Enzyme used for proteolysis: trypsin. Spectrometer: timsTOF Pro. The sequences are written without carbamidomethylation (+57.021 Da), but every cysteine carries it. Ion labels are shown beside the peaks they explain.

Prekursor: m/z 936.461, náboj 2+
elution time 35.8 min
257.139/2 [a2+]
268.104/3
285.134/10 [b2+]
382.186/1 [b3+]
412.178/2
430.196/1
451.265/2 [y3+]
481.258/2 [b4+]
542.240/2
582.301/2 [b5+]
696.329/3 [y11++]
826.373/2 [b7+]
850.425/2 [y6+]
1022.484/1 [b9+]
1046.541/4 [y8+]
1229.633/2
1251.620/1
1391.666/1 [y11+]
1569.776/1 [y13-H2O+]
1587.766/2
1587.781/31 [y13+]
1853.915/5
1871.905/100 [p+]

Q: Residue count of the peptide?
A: It has 15 residues.

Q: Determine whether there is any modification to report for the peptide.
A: No, nothing to report.

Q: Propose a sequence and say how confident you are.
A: FHPVTDEPVHFDLYR (confident, 99%)

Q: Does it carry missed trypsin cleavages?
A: None were missed.

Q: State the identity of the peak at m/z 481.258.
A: m/z 481.258 is identified as b4+, representing the first 4 residues (FHPV), charge 1+.